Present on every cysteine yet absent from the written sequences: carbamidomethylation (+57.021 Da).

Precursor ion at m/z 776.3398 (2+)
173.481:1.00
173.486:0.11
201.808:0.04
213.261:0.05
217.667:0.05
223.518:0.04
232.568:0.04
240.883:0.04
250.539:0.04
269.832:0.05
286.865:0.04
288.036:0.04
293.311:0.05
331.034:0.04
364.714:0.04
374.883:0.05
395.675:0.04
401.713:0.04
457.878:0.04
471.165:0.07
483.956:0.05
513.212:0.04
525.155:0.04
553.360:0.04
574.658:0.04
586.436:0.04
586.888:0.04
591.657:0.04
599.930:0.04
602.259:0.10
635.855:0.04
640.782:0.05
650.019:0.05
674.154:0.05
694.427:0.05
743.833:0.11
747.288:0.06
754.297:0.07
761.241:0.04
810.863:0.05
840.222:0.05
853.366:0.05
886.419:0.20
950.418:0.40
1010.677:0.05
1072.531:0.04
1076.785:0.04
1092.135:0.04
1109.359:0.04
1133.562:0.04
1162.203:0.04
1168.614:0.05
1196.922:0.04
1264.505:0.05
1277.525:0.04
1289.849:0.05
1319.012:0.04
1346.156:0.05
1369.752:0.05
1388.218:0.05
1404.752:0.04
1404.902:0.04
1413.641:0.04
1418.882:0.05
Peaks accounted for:
ion	m/z
y6	754.297
y7 +V	853.366
y8 +P	950.418
y11++ +CGL	640.782
b6	602.259
y8-CH4SO	886.419
b5-H2O	471.165
What it could be:
1) EAACGLPVSAM[Oxidation]CNR (confidence 90%)
Chemical formula: C60H102N20O22S3 | Theoretical neutral mass: 1550.6640 Da | Precursor mass error: +0.7 ppm | Matched intensity: 20% | Bonds covered: 4 of 13 | Organism: Chlamydomonas reinhardtii | Observed mass: 1550.665 Da | Order taken from the database: E1-A3, C4-L6, S9-R14

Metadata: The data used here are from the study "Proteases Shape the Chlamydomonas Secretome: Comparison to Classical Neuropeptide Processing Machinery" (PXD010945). The sample material stems from Chlamydomonas reinhardtii. Recorded for this sample: material: soluble secretome of mating gametes; extract: SDS-PAGE gel slice, tryptic digest. Proteins were cut into peptides with trypsin. MS instrument: Orbitrap Fusion | fragmentation: HCD.